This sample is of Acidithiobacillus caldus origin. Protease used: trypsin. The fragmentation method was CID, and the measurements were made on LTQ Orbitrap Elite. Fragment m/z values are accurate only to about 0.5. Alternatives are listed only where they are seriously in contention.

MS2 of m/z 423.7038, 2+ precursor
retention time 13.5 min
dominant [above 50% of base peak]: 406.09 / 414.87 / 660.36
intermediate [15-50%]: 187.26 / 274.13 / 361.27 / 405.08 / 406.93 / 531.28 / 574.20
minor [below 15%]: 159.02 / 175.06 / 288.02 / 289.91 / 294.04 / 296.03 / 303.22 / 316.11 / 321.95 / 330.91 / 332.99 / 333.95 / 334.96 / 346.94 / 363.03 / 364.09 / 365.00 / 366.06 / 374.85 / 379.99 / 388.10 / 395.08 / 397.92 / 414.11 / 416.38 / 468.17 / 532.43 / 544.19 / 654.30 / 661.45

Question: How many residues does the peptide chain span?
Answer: Its length is 7 residues.

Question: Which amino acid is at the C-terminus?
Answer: Arginine (R).

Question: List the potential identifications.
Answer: DAEDIQR
Conf.: 99%
Lower-ranked matches: -

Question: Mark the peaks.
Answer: {"414.87": "parent-H2O²⁺", "660.36": "y5", "531.28": "y4", "175.06": "y1", "316.11": "b3", "303.22": "y2", "544.19": "b5", "416.38": "y3", "330.91": "y5²⁺", "661.45": "y5 13C", "159.02": "a2", "532.43": "y4 13C", "654.30": "b6-H2O"}

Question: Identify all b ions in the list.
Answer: b3 and b5.

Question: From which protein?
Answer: Gamma-glutamyl phosphate reductase (proA, A0A1E7YMQ7), residues 45 to 51.

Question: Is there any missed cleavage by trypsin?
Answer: None present.

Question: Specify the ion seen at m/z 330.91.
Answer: Ion y5²⁺ is the peak at m/z 330.91: the last 5 residues (EDIQR), charge 2+.